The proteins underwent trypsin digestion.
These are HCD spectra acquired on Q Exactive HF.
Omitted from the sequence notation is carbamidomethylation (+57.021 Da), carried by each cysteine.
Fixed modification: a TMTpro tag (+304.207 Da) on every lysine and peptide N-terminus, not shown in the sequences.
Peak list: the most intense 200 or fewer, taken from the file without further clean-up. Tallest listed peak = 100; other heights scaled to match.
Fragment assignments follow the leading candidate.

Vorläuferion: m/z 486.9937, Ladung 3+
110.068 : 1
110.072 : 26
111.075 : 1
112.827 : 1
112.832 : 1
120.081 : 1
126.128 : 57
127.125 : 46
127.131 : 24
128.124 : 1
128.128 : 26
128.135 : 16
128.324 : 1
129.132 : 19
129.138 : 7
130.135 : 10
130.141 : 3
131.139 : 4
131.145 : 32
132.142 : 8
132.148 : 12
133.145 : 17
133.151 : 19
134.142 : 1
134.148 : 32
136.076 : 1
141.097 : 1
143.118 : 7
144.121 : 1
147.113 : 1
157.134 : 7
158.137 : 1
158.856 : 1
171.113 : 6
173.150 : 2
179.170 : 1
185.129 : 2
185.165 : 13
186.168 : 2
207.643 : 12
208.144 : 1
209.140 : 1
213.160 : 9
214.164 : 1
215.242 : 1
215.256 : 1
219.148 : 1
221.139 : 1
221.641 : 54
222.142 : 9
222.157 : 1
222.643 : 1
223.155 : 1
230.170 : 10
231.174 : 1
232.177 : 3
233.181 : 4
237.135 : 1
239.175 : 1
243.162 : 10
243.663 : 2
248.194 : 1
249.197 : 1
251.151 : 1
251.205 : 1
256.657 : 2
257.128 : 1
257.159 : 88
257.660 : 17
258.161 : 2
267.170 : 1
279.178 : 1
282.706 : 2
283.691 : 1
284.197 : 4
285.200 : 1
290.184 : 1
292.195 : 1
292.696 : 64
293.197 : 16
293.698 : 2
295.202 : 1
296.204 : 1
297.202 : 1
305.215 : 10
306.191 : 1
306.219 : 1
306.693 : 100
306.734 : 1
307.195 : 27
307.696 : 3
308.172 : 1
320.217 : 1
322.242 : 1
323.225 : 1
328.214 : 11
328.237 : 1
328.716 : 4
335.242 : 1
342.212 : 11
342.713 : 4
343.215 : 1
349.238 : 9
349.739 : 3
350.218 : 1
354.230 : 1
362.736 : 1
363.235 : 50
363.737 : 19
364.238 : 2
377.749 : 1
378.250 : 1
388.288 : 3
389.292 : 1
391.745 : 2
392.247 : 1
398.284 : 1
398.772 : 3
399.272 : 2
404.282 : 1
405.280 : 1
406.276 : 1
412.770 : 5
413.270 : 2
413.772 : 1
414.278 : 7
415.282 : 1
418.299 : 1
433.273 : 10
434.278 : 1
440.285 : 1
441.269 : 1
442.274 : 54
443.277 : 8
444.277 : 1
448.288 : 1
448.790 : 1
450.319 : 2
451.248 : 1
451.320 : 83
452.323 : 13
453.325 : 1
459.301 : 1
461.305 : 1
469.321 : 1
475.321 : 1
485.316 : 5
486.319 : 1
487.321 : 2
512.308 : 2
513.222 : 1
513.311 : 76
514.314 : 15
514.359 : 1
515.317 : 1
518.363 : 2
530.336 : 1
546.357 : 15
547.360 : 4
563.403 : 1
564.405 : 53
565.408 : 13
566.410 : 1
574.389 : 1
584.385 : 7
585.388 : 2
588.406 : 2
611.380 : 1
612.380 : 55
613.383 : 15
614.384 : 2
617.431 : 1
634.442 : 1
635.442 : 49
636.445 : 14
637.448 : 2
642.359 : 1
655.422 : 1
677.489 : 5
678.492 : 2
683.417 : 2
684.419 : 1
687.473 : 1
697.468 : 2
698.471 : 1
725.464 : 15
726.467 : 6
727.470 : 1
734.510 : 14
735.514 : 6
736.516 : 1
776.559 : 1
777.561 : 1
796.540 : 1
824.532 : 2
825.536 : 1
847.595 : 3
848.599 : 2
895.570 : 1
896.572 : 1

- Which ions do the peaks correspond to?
  110.072 immonium H, 111.075 immonium H M+1, 126.128 reporter ion, 127.125 reporter ion, 127.131 reporter ion, 128.124 reporter ion, 128.128 reporter ion, 128.135 reporter ion, 129.132 reporter ion, 129.138 reporter ion, 130.135 reporter ion, 130.141 reporter ion, 131.139 reporter ion, 131.145 reporter ion, 132.142 reporter ion, 132.148 reporter ion, 133.145 reporter ion, 133.151 reporter ion, 134.142 reporter ion, 134.148 reporter ion, 143.118 int AV-CO, 144.121 int AV-CO M+1, 157.134 int AL-CO, 158.137 int AL-CO M+1, 171.113 int AV, 185.129 int AL, 185.165 int VL-CO, 186.168 int VL-CO M+1, 213.160 int VL, 214.164 int VL M+1, 221.641 b1^2+, 222.142 b1^2+ M+1, 222.643 b1^2+ M+2, 257.159 b2^2+, 257.660 b2^2+ M+1, 258.161 b2^2+ M+2, 282.706 y2^2+, 284.197 int AVL, 285.200 int AVL M+1, 305.215 intact tag, 306.219 intact tag M+1, 306.693 b3^2+, 307.195 b3^2+ M+1, 307.696 b3^2+ M+2, 354.230 b4-H2O^2+, 363.235 b4^2+, 363.737 b4^2+ M+1, 364.238 b4^2+ M+2, 412.770 b5^2+, 413.270 b5^2+ M+1, 413.772 b5^2+ M+2, 414.278 a1, 415.282 a1 M+1, 442.274 b1, 443.277 b1 M+1, 444.277 b1 M+2, 448.288 b6^2+, 448.790 b6^2+ M+1, 451.320 y1, 452.323 y1 M+1, 453.325 y1 M+2, 485.316 a2, 486.319 a2 M+1, 513.311 b2, 514.314 b2 M+1, 515.317 b2 M+2, 564.405 y2, 565.408 y2 M+1, 566.410 y2 M+2, 584.385 a3, 585.388 a3 M+1, 612.380 b3, 613.383 b3 M+1, 614.384 b3 M+2, 617.431 y3-H2O, 635.442 y3, 636.445 y3 M+1, 637.448 y3 M+2, 697.468 a4, 698.471 a4 M+1, 725.464 b4, 726.467 b4 M+1, 727.470 b4 M+2, 734.510 y4, 735.514 y4 M+1, 736.516 y4 M+2, 796.540 a5, 824.532 b5, 825.536 b5 M+1, 847.595 y5, 848.599 y5 M+1, 895.570 b6, 896.572 b6 M+1

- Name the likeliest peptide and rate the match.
  HAVLVALK 0.99

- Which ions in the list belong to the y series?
  y1, y2, y3, y4 and y5.